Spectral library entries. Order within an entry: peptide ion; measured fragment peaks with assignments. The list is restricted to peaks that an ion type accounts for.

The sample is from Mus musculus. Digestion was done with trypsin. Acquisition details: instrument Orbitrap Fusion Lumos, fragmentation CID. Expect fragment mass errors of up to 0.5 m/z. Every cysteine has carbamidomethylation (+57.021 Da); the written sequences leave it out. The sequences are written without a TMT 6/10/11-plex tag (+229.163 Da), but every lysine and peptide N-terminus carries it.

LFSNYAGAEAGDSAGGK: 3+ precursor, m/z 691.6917
376.3 20 y1
377.2 5 y1 isotope
433.3 41 y2
434.4 11 y2 isotope
490.3 100 y3 or b2
527.2 12 b8(2+)
561.3 18 y4
562.4 8 y4 isotope
592.1 25 b9(2+)
627.6 39 b10(2+)
656.1 23 b11(2+)
683.0 15 y13-H2O(2+)
713.5 23 b12(2+)
748.9 5 y14(2+)
757.1 60 b13(2+)
763.4 7 y6
792.6 23 y15(2+) or b14(2+)
802.5 6 y7-H2O
820.7 32 b15(2+)
849.7 28 b16(2+)
854.5 7 b5
925.5 13 b6
926.6 9 b6 isotope
1053.6 11 b8
1182.6 9 b9
Reliability: very strong